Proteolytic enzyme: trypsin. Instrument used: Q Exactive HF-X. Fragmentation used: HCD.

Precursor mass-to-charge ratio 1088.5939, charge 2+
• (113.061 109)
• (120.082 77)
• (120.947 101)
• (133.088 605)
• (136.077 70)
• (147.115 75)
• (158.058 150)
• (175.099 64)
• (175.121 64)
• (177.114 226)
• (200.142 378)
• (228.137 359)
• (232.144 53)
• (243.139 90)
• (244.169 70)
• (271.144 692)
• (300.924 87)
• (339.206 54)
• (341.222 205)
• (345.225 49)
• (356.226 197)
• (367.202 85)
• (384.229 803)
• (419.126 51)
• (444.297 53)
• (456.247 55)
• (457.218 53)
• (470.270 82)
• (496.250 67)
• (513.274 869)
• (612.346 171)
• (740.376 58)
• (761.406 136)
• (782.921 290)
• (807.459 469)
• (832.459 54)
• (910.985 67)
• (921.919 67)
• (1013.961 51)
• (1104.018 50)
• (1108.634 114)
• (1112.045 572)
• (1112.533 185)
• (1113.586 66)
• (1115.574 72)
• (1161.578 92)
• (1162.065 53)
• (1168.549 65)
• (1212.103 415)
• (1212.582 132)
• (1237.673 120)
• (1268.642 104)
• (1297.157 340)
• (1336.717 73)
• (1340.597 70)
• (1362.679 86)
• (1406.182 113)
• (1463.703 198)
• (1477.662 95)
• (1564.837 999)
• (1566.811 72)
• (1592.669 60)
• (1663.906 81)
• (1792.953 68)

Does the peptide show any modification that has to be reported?
Yes, the following: carbamylation on the N-terminus.

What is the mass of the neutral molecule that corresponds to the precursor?
(m/z − 1.00728) × 2 = 2175.173 Da.

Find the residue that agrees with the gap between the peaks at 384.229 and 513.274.
Delta = 129.045; match: glutamate (E) (residue mass 129.043).

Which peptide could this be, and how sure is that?
(carb)-NLIEVPMVESTIPHEVIGR
Match confidence: 0.85
Close rivals: none of these (0.15)

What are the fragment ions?
1564.84 y14, 513.27 b4, 384.23 b3, 271.14 b2, 807.46 y7, 782.92 y14^2+, 612.35 b5, 158.06 b1, 1237.67 y11, 1108.63 y10, 243.14 int IE, 367.20 b3-17, 1663.91 y15, 1792.95 y16, 496.25 b4-17, 175.12 y1, 832.46 y15^2+, 457.22 int EVPM, 444.30 y4, 232.14 y2, 345.23 y3

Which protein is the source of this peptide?
Small ribosomal subunit protein uS5 (rpsE, A0AAW9JV27, Carnobacterium maltaromaticum), residues 70 to 88.